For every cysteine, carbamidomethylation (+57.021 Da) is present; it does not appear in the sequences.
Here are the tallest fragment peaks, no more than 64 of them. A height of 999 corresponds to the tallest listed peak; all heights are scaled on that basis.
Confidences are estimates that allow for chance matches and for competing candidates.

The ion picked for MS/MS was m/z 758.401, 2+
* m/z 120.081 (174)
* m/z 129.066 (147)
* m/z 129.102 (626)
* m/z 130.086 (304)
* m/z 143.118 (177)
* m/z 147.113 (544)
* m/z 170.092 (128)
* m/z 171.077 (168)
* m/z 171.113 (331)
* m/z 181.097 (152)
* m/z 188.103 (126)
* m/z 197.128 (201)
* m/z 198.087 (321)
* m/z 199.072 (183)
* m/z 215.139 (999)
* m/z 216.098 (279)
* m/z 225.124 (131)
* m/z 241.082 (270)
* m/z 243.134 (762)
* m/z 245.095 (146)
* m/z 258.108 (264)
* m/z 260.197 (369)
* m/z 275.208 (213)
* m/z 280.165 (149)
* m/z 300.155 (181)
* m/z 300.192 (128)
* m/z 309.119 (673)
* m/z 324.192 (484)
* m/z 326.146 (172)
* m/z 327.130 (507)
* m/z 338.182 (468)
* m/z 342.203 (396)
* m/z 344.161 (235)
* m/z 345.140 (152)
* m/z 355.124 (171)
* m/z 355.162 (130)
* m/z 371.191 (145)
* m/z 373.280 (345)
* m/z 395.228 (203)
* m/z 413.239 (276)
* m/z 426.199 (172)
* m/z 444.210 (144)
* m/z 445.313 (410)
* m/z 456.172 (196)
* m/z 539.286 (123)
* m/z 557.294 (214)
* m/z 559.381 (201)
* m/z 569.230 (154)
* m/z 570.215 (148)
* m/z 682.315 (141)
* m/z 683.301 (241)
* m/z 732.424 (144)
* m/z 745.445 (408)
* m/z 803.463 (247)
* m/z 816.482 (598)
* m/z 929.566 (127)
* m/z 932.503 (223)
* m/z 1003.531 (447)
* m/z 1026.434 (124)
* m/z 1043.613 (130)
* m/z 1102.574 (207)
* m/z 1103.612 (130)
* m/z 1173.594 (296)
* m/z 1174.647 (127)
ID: QSQENIAGESVLIK (0.99)
Elemental formula: C64H110N18O24; Monoisotopic mass: 1514.7940 Da; Explained intensity: 40%; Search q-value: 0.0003; From protein: Antigen, putative (TDE_2699, Q73J77); Precursor neutral mass: 1514.787 Da; Order not fixed by the main ion series: Q1-S2, Q3-E4, G8-E9, S10-V11
Matched peaks:
y1: 147.113
y2: 260.197
y3: 373.280
y5: 559.381
y7: 745.445
y8: 816.482
y9: 929.566
y10: 1043.613
b2: 216.098
y1-H2O: 129.102
y1-NH3: 130.086
b2-H2O: 198.087
b2-NH3: 199.072
b3-H2O: 326.146
b3-NH3: 327.130
b4-NH3: 456.172
b5-H2O: 569.230
b5-NH3: 570.215
b6-H2O: 682.315
b6-NH3: 683.301
a2: 188.103
internal AGE: 258.108
internal SVL: 300.192
internal SQE: 345.140
internal IAGE: 371.191
Looks chimeric with: EIVAVAEATADGIKK, 2+, precursor 757.93. Ions: b2 243.134, y2 275.208, b3 342.203, b4 413.239, y4 445.313, y7 732.424, y8 803.463, y9 932.503

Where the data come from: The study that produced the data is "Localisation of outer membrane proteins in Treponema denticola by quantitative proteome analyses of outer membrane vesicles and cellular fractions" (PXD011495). Source species: Treponema denticola ATCC 35405. Sample details: strain: ATCC 35405. Proteolytic enzyme: trypsin. Spectra from Q Exactive.